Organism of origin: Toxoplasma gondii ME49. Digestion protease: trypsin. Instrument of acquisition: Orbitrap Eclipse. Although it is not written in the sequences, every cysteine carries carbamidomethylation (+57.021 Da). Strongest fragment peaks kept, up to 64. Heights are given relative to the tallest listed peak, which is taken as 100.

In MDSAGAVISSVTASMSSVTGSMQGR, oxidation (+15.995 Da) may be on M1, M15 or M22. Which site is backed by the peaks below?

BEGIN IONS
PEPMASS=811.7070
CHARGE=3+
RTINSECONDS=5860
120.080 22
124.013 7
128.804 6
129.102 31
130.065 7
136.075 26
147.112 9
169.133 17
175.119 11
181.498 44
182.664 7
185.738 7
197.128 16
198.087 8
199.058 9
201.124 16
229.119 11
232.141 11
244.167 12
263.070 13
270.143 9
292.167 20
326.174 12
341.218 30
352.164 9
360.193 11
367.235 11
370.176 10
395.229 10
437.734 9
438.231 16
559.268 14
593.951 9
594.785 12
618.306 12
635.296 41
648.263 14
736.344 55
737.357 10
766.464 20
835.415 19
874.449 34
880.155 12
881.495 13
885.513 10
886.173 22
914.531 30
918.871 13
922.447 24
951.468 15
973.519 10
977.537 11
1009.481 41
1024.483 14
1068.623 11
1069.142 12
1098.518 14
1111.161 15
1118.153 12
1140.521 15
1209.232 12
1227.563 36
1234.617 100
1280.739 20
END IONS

Judged by b7 at 648.263, y11 at 1140.521 and y12 at 1227.563, the fit is to M1 and not to M15. It is M1, and not M22, that fits y6 at 635.296, y7 at 736.344 and y10 at 1009.481. The residue carrying it is M1: M(ox)DSAGAVISSVTASMSSVTGSMQGR.

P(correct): 99%
Peak annotations: y1 175.119, y2 232.141, b2 263.070, int GAVI 341.218, y3 360.193, y6 635.296, b7 648.263, y7 736.344, y8 835.415, y9 922.447, y10 1009.481, y11 1140.521, y12 1227.563